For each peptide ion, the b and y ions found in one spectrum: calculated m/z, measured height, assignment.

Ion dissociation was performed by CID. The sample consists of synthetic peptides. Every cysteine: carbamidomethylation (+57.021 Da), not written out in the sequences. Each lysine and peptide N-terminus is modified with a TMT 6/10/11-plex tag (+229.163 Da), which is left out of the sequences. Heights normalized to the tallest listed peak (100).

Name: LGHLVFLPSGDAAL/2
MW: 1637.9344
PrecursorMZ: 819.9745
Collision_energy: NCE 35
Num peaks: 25
343.254 1 b1
400.276 2 b2
446.225 1 y5
505.323 5 b7++
537.335 5 b3
553.850 1 b8++
597.366 2 b9++
625.877 2 b10++
630.309 56 y7
648.851 2 y13++
650.419 9 b4
683.390 29 b11++
718.909 53 b12++
743.393 14 y8
749.487 21 b5
754.427 64 b13++
890.462 5 y9
896.556 25 b6
989.530 2 y10
1009.640 100 b7
1102.614 1 y11
1106.692 1 b8
1193.724 3 b9
1250.746 2 b10
1296.695 1 y13

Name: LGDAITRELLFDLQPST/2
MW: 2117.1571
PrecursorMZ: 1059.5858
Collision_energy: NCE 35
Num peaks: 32
304.150 1 y3
343.254 4 b1
400.276 1 b2
515.303 18 b3
543.311 1 b8++
586.340 2 b4
599.853 2 b9++
656.395 5 b10++
699.424 3 b5
729.930 8 b11++
787.443 65 b12++
800.472 1 b6
802.438 2 y14++
807.388 2 y7
843.985 15 b13++
859.952 5 y15++
888.462 3 y16++
908.014 100 b14++
920.472 4 y8
956.573 8 b7
1000.057 6 b16++
1033.556 7 y9
1085.615 3 b8
1198.699 4 b9
1311.783 6 b10
1419.748 2 y12
1458.852 6 b11
1573.879 5 b12
1603.869 8 y14
1686.963 3 b13
1775.917 2 y16
1815.021 9 b14

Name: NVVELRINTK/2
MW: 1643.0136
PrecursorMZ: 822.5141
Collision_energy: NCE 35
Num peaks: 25
344.213 28 b1
376.276 100 y1
443.282 31 b2
470.793 2 b6++
477.323 9 y2
487.321 52 y6++
527.335 3 b7++
542.350 29 b3
584.356 8 b8++
591.366 14 y3
601.377 3 y8++
634.880 23 b9++
650.911 8 y9++
671.393 69 b4
704.450 34 y4
784.477 15 b5
860.552 11 y5
940.578 17 b6
973.636 63 y6
1053.662 6 b7
1102.678 25 y7
1167.705 5 b8
1201.747 32 y8
1268.752 40 b9
1300.815 12 y9

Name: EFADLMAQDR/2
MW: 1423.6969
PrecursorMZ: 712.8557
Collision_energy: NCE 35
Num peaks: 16
359.213 16 b1
418.204 1 y3
489.242 4 y4
506.281 11 b2
577.318 9 b3
620.282 8 y5
692.345 100 b4
733.366 89 y6
805.429 26 b5
848.393 8 y7
919.430 11 y8
936.470 21 b6
1007.507 12 b7
1066.499 21 y9
1135.566 5 b8
1250.592 27 b9

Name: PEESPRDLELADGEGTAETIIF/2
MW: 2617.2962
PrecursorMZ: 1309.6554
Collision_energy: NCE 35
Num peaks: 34
456.266 4 b2
585.308 7 b3
672.340 3 b4
791.402 25 b12++
819.912 2 b13++
884.434 10 b14++
912.944 2 b15++
925.494 2 b6
963.468 3 b16++
973.989 1 y18++
980.494 2 y9
998.987 4 b17++
1017.505 1 y19++
1037.515 11 y10
1040.521 23 b7
1063.508 16 b18++
1082.026 1 y20++
1114.032 18 b19++
1146.547 1 y21++
1152.542 5 y11
1153.605 3 b8
1170.574 77 b20++
1223.579 3 y12
1227.116 92 b21++
1282.648 10 b9
1395.732 7 b10
1466.769 7 b11
1578.790 2 y15
1581.796 100 b12
1638.817 2 b13
1767.860 9 b14
1824.881 1 b15
1946.971 4 y18
1996.966 1 b17

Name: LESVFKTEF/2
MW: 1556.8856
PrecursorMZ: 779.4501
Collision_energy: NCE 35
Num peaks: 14
343.254 13 b1
472.297 28 b2
559.329 18 b3
581.865 38 b6++
632.389 28 b7++
658.397 17 b4
696.911 100 b8++
753.434 16 y4
805.466 12 b5
900.503 34 y5
999.571 12 y6
1086.603 38 y7
1162.724 1 b6
1215.646 31 y8

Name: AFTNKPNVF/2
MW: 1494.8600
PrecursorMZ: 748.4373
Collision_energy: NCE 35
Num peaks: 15
301.207 12 b1
448.276 9 b2
476.250 9 y4
510.816 49 b5++
549.323 8 b3
559.342 5 b6++
598.337 1 y8++
616.364 90 b7++
663.366 8 b4
665.898 100 b8++
833.508 10 y5
947.551 11 y6
1020.624 25 b5
1048.599 16 y7
1195.667 17 y8